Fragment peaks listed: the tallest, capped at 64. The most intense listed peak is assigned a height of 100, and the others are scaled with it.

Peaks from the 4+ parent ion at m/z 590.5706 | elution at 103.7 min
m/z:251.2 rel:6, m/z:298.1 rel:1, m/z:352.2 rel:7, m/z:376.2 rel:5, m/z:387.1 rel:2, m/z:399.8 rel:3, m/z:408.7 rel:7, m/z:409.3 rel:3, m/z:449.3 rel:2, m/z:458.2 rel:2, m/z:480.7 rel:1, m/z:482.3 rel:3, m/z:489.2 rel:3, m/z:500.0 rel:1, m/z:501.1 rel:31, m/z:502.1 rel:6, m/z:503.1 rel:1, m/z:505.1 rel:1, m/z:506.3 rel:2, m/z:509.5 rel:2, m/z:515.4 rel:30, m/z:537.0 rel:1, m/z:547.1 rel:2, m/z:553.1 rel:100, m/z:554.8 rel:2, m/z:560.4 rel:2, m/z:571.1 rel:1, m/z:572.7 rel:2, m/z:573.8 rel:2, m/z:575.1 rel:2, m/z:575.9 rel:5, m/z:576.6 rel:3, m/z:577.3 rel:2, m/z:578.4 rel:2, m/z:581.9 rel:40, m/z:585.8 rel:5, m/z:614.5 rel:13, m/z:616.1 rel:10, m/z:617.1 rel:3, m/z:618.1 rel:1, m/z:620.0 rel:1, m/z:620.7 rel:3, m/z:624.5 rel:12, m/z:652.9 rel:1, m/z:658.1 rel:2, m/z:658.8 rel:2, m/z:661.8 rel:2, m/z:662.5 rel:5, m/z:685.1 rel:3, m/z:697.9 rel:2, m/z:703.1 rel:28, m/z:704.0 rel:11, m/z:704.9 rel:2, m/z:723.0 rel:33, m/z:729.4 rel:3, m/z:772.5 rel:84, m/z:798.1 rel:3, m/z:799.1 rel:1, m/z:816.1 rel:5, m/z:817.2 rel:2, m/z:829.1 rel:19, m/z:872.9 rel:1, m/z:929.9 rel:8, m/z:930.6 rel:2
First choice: (tmt)-LFNLVHQAYEVLSDPQTR, probability 0.99
Modifications: a TMT 6/10/11-plex tag on the N-terminus
Explained intensity: 48%
Bonds covered: 6 of 17
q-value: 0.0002
Taxon: Mus musculus
Neutral mass: 2358.253 Da
Residues the ladder does not order: L1-V5, H6-Y9, V11-L12, P15-R18
Ion assignments: 772.5 = b11^2 or y13^2; 723.0 = b10^2; 501.1 = y4; 515.4 = y13^3; 703.1 = y6; 829.1 = b12^2; 704.0 = y6+i; 616.1 = y5; 929.9 = b14^2; 502.1 = y4+i; 617.1 = y5+i; 685.1 = y6-18; 658.1 = b9^2

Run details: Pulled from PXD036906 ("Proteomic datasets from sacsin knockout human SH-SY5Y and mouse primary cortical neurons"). Organism(s): Mus musculus. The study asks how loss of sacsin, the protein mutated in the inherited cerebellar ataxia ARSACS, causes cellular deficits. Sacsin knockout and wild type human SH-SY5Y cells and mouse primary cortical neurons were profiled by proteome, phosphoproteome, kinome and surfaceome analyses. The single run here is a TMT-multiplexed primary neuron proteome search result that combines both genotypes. Protease for the digest: trypsin. The technique used to fragment the peptides was CID. Fragment masses are of low resolution, good to about 0.5 m/z.